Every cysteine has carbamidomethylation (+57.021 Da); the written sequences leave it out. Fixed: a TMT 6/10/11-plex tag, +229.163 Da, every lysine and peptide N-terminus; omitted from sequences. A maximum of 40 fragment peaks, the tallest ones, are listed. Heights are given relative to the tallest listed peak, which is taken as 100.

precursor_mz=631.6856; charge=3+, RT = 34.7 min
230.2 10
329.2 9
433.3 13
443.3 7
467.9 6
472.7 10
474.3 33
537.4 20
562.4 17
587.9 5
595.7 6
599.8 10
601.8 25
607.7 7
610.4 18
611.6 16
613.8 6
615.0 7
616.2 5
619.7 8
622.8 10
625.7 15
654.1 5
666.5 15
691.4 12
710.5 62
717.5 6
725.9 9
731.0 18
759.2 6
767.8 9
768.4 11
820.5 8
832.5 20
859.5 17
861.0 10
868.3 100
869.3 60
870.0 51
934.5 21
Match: EDLKEEEEGK
Estimated probability: 99%
Modifications: only the fixed ones; Elemental formula: C73[13C]12H140N15[15N]3O29; Monoisotopic mass: 1892.0347 Da; Cleavages seen: 8 of 9; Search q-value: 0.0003; Protein's organism: Homo sapiens; Observed mass: 1892.035 Da
Fragment matches: y8++ 710.5, b2+ 474.3, b6++ 601.8, b5++ 537.4, b8++ 731.0, y3+ 562.4, b7++ 666.5, p-H2O+++ 625.7, y2+ 433.3, y4+ 691.4, b4++ 472.7, y9++ 767.8, y5+ 820.5, y7++ 654.1

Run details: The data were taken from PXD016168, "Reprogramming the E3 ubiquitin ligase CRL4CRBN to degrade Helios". Origin (species): Homo sapiens. Protein cleavage by trypsin. Spectra from Orbitrap Fusion Lumos, fragmentation method CID. Fragments were measured at unit resolution, so match them within 0.5 m/z.